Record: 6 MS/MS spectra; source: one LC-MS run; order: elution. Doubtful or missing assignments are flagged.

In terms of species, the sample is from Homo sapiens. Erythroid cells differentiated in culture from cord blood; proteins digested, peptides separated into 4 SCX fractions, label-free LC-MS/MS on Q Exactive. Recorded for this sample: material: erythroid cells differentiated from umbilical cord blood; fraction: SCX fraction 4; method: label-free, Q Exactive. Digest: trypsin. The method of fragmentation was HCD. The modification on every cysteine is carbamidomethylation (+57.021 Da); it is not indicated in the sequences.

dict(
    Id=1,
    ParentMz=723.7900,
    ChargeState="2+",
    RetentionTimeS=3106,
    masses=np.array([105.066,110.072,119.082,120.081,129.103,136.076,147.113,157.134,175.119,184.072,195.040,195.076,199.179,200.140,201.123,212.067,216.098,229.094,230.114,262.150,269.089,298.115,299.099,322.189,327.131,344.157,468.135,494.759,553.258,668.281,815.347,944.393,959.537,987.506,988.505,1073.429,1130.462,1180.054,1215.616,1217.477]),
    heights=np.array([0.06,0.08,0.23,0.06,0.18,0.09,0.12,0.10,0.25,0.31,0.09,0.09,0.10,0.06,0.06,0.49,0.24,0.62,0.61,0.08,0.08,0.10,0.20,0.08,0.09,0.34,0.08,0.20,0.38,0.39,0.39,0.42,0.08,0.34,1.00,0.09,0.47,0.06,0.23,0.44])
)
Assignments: y1 at 175.119 | y2 at 322.189 | y4 at 553.258 | y5 at 668.281 | y6 at 815.347 | y7 at 944.393 | y8 at 1073.429 | y9 at 1130.462 | y10 at 1217.477 | b2 at 229.094 | b2-NH3 at 212.067 | b3-H2O at 298.115 | b3-NH3 at 299.099 | immonium F at 120.081
Peptide: NNSGEEFDCAFR via the M+1 peak [0.90]
Theoretical neutral mass: 1444.5677 Da; Share of listed intensity explained: 47%; Precursor neutral mass: 1445.565 Da (M+1 peak)

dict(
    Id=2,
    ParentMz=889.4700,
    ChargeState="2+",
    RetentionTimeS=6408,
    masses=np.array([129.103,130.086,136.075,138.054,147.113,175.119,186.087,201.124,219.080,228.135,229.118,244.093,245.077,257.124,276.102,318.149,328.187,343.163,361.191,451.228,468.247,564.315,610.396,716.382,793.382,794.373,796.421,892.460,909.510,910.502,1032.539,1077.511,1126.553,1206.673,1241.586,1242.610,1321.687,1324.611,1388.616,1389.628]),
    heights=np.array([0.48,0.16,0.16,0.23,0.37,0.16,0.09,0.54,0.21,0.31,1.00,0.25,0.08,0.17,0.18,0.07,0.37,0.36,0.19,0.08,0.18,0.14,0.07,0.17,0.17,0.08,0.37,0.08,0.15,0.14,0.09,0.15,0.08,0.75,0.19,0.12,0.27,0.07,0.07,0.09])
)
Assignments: y1 at 147.113 | y4 at 468.247 | y8 at 796.421 | y9 at 909.510 | y12 at 1206.673 | b2 at 229.118 | b3 at 328.187 | y1-H2O at 129.103 | y1-NH3 at 130.086 | y14-H2O^2 at 716.382 | a2 at 201.124 | internal VQ at 228.135 | internal QD at 244.093 | internal VQD at 343.163 | immonium Y at 136.075
Peptide: DLVQDPSLLGGTISAYK via the M+1 peak [0.80]; alternatively DLVQ[Deamidated]DPSLLGGTISAYK [0.10]
Precursor neutral mass: 1776.925 Da (M+1 peak)

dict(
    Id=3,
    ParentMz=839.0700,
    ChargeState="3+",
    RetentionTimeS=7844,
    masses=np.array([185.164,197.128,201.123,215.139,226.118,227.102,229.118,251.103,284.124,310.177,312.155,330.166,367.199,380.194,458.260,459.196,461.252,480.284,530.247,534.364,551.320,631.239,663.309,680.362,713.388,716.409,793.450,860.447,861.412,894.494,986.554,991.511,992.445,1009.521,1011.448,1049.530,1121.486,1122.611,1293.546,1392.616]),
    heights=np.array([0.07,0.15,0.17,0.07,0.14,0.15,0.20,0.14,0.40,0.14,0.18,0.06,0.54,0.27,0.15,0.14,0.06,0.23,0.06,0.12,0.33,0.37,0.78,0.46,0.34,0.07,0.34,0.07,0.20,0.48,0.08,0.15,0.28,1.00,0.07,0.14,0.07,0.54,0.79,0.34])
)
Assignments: y2 at 310.177 | y3 at 367.199 | y4 at 480.284 | y5 at 551.320 | y6 at 680.362 | y7 at 793.450 | y8 at 894.494 | y9 at 1009.521 | y10 at 1122.611 | b3 at 284.124 | b7 at 663.309 | b9 at 861.412 | b10 at 992.445 | b11 at 1121.486 | b13 at 1293.546 | b14 at 1392.616 | y9-H2O at 991.511 | internal TL-H2O at 197.128 | internal LD-CO at 201.123 | internal TL at 215.139 | internal PQ at 226.118 | internal PE at 227.102 | internal LD at 229.118 | internal LDT-H2O at 312.155 | internal LDT at 330.166 | internal PGPQ at 380.194 | internal PTMEGD at 631.239
Peptide: GPEPGPQPTMEGDVLDTLEALGYK via the M+1 peak [0.90]
Theoretical neutral mass: 2513.1996 Da; Share of listed intensity explained: 85%; Precursor neutral mass: 2514.188 Da (M+1 peak)

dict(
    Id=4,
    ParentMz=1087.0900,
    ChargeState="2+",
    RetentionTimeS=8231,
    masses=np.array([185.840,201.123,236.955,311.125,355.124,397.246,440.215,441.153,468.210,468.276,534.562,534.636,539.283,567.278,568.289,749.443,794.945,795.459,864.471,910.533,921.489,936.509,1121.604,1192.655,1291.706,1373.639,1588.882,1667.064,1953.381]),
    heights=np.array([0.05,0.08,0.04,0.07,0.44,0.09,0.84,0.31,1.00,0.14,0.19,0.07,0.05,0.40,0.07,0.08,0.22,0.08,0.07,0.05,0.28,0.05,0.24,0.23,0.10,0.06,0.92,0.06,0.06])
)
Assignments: y7 at 749.443 | y8 at 864.471 | y9 at 921.489 | y11 at 1121.604 | y12 at 1192.655 | y13 at 1291.706 | y16 at 1588.882 | y16^2 at 794.945 | b3-NH3 at 355.124 | b4-NH3 at 468.210 | b5-NH3 at 567.278 | internal SL at 201.123 | internal IVPS at 397.246
Peptide: QQDIVPSLVASIGDTTSSLLK via the M+1 peak [0.45]; alternatively Q[Deamidated]QDIVPSLVASIGDTTSSLLK [0.30]; alternatively QQ[Deamidated]DIVPSLVASIGDTTSSLLK [0.10]
Precursor neutral mass: 2172.165 Da (M+1 peak)

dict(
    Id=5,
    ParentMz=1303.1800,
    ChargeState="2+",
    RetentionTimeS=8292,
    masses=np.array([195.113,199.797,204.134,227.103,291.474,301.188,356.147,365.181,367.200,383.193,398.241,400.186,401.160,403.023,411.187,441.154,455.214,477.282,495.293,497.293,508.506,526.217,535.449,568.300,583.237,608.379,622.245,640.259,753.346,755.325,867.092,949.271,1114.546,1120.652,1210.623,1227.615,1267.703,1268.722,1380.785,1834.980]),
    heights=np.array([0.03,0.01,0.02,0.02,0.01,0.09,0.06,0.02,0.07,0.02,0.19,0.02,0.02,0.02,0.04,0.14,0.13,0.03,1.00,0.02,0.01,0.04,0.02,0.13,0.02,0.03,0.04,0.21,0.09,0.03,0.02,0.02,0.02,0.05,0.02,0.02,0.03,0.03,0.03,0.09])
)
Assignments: y2 at 204.134 | y3 at 301.188 | y4 at 398.241 | y5 at 495.293 | y6 at 608.379 | y11 at 1120.652 | y12 at 1267.703 | y13 at 1380.785 | y17 at 1834.980 | b4-NH3 at 411.187 | b5-NH3 at 526.217 | b6-NH3 at 583.237 | b7-NH3 at 640.259 | b8-NH3 at 753.346 | internal PP at 195.113 | internal PE at 227.103 | internal PEE at 356.147 | internal GNLD at 400.186 | internal PEEV at 455.214 | internal PEEVL at 568.300
Peptide: QEGLDGGLPEEVLFGNLDLLPPPGK via the M+1 peak [0.75]; alternatively Q[Deamidated]EGLDGGLPEEVLFGNLDLLPPPGK [0.10]
Precursor neutral mass: 2604.345 Da (M+1 peak)

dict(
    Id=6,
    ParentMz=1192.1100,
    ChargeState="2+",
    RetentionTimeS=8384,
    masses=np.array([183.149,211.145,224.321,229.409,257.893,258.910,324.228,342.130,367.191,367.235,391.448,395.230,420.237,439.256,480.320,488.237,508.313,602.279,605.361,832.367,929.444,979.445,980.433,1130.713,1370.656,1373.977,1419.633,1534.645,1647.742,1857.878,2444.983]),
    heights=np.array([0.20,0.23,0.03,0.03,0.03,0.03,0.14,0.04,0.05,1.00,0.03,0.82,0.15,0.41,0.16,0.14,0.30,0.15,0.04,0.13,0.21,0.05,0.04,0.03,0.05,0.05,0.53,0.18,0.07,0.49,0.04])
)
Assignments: y4 at 488.237 | y5 at 602.279 | y7 at 832.367 | y8 at 979.445 | y12 at 1419.633 | y13 at 1534.645 | y14 at 1647.742 | y16 at 1857.878 | y16^2 at 929.444 | b4-NH3 at 395.230 | b5-NH3 at 508.313 | b6-NH3 at 605.361 | internal IP-CO at 183.149 | internal IP at 211.145 | internal IIP at 324.228 | internal DPE at 342.130 | internal PLLD at 439.256
Peptide: QLGIIPLLDPEDVFTENPDEK via the M+1 peak [0.80]; alternatively Q[Deamidated]LGIIPLLDPEDVFTENPDEK [0.10]
Precursor neutral mass: 2382.205 Da (M+1 peak)